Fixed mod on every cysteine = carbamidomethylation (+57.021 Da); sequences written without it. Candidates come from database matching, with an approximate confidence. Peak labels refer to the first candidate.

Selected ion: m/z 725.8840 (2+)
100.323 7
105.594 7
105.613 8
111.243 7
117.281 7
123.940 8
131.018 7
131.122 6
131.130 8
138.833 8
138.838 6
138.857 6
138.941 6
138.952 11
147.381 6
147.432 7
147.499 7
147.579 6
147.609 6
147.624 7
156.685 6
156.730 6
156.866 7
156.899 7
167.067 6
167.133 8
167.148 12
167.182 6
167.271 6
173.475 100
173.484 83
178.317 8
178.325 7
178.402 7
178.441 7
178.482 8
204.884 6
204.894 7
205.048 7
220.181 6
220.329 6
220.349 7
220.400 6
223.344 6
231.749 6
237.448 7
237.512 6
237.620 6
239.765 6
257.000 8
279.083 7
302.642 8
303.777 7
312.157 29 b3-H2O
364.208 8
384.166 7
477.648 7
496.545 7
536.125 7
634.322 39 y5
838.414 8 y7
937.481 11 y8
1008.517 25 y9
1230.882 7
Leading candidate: DTLIAVGFPENFK (90%)
Modified residues: none
Calculated monoisotopic mass: 1449.7504 Da
Mass error: +2.1 ppm
Protein match: Potassium uptake protein, TrkA family (DVU_1606, Q72BM9)
Residues: 332-344
Order not shown by the fragments: D1-I4, G7-F8, P9-K13

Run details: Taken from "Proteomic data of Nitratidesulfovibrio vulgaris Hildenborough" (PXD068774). Source species: Nitratidesulfovibrio vulgaris str. Hildenborough. Protein digestion was performed with trypsin. Instrument and fragmentation method: Orbitrap Fusion, HCD.